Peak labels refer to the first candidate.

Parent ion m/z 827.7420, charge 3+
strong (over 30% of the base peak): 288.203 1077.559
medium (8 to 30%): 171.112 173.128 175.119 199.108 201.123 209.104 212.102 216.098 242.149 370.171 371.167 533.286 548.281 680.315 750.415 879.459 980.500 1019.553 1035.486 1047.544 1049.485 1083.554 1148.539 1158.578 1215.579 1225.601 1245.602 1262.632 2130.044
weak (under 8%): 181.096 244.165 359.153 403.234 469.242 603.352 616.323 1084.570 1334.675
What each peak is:
int(GI)	171.11
int(TV-CO)	173.13
y1	175.12
int(PT-H2O)	181.10
int(PT)	199.11
int(TV)	201.12
b2	209.10
int(GPG)	212.10
y2	288.20
int(PTGN)	370.17
y3	403.23
int(PTGNV)	469.24
b6	533.29
y5	603.35
b7-CH4SO	616.32
b7	680.32
y6	750.42
y7	879.46
y8	980.50
b11	1049.49
y9	1077.56
b12	1148.54
y11-NH3	1245.60
y11	1262.63
Ranking: {"AHGPGIM(ox)PTGNVAGQPTEFTVDIR": "very high, 99%"}
Formula: C107H169N31O35S; Monoisotopic mass: 2480.2118 Da; Mass error: -3.1 ppm; Matched intensity: 76%; Backbone bonds with an ion: 14 of 23; Measured neutral mass: 2480.204 Da

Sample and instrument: Taxonomy: Schistosoma mansoni. Sample conditions: material: male head; time: adult, 45 days after mouse infection; sex: male. Protein digestion was performed with trypsin.